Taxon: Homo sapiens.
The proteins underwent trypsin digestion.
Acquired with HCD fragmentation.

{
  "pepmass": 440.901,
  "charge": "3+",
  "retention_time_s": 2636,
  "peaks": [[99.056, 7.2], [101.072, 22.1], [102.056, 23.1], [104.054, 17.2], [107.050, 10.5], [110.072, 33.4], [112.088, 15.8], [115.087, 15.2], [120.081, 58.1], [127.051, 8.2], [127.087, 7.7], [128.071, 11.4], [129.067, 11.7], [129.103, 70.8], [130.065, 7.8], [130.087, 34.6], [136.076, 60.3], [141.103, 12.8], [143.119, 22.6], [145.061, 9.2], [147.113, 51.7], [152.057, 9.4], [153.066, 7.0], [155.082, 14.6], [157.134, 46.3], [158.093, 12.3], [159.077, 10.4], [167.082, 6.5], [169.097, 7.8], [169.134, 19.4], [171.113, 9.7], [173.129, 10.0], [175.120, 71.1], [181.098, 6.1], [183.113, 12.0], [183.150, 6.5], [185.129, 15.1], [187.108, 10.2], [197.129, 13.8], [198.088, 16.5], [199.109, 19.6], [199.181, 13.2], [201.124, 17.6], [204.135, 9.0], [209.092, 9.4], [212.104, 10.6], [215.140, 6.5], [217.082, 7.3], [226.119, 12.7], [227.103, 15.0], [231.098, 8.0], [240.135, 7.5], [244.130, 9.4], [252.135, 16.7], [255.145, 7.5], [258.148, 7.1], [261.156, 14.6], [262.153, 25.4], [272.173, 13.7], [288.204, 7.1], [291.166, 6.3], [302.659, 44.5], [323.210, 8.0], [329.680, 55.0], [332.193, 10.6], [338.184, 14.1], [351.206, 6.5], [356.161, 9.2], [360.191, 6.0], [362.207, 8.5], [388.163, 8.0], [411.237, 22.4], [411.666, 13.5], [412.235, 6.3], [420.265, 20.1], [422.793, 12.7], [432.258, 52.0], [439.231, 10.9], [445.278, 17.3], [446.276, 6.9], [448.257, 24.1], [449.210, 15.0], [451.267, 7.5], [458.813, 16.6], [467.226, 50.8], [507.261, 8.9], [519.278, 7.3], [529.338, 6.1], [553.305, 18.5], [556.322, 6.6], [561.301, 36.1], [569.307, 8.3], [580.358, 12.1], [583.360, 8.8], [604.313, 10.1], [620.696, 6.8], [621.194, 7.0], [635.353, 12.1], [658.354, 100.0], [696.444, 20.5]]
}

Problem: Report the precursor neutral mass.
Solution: 1319.681 Da, i.e. (m/z − 1.00728) × 3.

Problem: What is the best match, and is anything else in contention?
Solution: GSAPPGPVPEGSIR
Match probability: 0.99

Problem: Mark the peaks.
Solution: {"imm. E": 102.056, "imm. R-NH3": 112.088, "b2-H2O": 127.051, "b2": 145.061, "y1-NH3": 158.093, "y1": 175.120, "b3-H2O": 198.088, "int. GSI-H2O": 240.135, "int. PPG": 252.135, "int. GSI": 258.148, "y2": 288.204, "y6 2+": 329.680, "int. PGPV": 351.206, "y4": 432.258, "a6": 439.231, "int. PPGPV": 448.257, "b6": 467.226, "y11 2+": 553.305, "y5": 561.301, "y6": 658.354}

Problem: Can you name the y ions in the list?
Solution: y1, y2, y4, y5, y6 and y11.

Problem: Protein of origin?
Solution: Glutathione S-transferase omega-1 (GSTO1, P78417), residues 12 to 25.